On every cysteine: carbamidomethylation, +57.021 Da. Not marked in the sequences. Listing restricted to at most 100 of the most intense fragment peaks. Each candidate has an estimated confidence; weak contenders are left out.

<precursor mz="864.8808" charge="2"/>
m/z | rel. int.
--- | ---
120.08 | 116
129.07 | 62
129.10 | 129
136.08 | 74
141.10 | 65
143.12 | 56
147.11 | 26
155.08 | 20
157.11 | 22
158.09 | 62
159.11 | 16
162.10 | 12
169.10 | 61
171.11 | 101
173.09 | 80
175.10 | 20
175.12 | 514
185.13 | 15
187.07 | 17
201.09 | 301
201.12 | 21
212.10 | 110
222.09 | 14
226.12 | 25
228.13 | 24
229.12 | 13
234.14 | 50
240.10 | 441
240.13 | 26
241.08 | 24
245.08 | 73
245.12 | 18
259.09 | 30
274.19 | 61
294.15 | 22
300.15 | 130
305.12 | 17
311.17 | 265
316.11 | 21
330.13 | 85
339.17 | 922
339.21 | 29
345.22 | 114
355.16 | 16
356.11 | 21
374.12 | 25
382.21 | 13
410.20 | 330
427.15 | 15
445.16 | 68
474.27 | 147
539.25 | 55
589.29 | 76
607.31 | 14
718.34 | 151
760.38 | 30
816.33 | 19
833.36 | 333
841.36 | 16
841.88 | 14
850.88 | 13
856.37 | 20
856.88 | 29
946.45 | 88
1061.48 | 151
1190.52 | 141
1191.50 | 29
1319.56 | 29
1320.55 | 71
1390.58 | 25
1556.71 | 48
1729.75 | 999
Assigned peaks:
- y(1) +R, 175.12
- y(2) +V, 274.19
- y(3) +A, 345.22
- y(4) +E, 474.27
- y(5) +D, 589.29
- y(6) +E, 718.34
- y(7) +D, 833.36
- y(8) +I, 946.45
- y(9) +D, 1061.48
- y(10) +E, 1190.52
- y(11) +E, 1319.56
- b(2) +(pyro)-QQ, 240.10
- b(3) +V, 339.17
- b(4) +A, 410.20
- b(5) +E, 539.25
- y(1)-H2O, 157.11
- y(1)-NH3, 158.09
- y(7)-NH3, 816.33
- b(2)-H2O, 222.09
- a(2), 212.10
- a(3), 311.17
- a(4), 382.21
- p-NH3++, 856.37
- int(VA-CO), 143.12
- int(VA), 171.11
- int(AE-CO), 173.09
- int(AE), 201.09
- int(DI-CO), 201.12
- int(QV), 228.13
- int(DI), 229.12
- int(ED), 245.08
- int(EE), 259.09
- int(VAE), 300.15
- int(DEA), 316.11
- int(AEE), 330.13
- int(EED-H2O), 356.11
- int(EED), 374.12
- int(AEED), 445.16
- p-NH3++ 13C, 856.88
Best match: (pyro)-QQVAEEDIDEDEAVR [0.99]
Calculated mass: 1727.7486 Da
Mass error: -0.9 ppm
Bond coverage: 13 of 14
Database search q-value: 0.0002
Species: Sordaria macrospora
Observed mass: 1727.747 Da
Stretches of unproven order: Q1-Q2

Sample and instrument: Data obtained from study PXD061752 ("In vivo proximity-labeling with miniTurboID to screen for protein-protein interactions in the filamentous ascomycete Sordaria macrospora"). Sample organism: Sordaria macrospora. Protein cleavage by trypsin. Spectrometer: Q Exactive HF. The peak lists were processed by MaxQuant, which moves fragments of known charge to their 1+ m/z.